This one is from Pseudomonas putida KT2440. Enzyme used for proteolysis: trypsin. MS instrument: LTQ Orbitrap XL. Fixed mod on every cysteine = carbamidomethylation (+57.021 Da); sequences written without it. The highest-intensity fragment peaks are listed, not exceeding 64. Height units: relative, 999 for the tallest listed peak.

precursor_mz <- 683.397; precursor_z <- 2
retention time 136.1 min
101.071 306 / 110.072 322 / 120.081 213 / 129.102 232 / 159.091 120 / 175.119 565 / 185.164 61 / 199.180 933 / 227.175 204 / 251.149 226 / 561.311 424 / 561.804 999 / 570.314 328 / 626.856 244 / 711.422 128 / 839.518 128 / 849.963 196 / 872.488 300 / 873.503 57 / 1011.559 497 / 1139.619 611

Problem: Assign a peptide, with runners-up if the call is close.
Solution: LIQGDKYIFIR, firm, 99%

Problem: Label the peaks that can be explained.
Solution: 101.07 [Imm-Q]; 120.08 [Imm-F]; 175.12 [y1]; 199.18 [a2]; 227.18 [b2]; 561.31 [y9-H2O 2+]; 561.80 [y9-NH3 2+]; 570.31 [y9 2+]; 626.86 [y10 2+]; 711.42 [y5]; 839.52 [y6]; 1011.56 [y8]; 1139.62 [y9]

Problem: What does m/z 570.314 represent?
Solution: You are looking at y9 2+ at m/z 570.314, which corresponds to the last 9 residues (QGDKYIFIR), charge 2+.

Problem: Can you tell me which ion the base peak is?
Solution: The ion at m/z 561.804 is y9-NH3 2+, corresponding to the last 9 residues (QGDKYIFIR), charge 2+ after loss of ammonia.

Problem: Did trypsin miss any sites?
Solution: 1 missed: after K6.